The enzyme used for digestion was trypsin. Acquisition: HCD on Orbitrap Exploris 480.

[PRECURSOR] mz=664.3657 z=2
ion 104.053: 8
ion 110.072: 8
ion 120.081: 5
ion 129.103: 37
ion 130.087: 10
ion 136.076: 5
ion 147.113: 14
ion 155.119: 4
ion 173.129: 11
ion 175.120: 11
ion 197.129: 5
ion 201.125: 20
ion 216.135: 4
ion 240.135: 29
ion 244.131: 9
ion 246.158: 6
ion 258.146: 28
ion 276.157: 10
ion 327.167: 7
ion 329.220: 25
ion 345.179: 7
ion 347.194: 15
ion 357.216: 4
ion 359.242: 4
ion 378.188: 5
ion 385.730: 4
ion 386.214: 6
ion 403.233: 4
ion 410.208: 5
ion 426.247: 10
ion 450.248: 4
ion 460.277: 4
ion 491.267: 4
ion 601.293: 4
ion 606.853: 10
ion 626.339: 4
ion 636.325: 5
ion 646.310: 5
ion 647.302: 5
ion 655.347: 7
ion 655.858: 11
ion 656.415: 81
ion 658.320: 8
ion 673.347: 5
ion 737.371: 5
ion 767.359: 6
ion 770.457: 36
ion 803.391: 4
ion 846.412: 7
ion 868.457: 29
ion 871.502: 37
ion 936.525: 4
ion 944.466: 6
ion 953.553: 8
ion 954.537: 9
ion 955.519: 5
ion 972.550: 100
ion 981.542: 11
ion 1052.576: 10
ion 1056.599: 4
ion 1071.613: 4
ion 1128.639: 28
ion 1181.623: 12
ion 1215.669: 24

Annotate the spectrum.
- y1, 147.113
- y2, 276.157
- y3, 347.194
- y4, 460.277
- y10, 1056.599
- y11++, 606.853
- b5, 601.293
- b6, 658.320
- b7++, 378.188
- b8, 868.457
- b9, 981.542
- b10, 1052.576
- b11, 1181.623
- y1-H2O, 129.103
- y1-NH3, 130.087
- y2-H2O, 258.146
- p-NH3++, 655.858

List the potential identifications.
  DRDLTGPLLAEK: 99%

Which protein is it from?
UDP-N-acetylglucosamine--N-acetylmuramyl-(pentapeptide) pyrophosphoryl-undecaprenol N-acetylglucosamine transferase (murG, A0A1M6CCK5, Desulfofundulus thermosubterraneus), residues 319 to 330.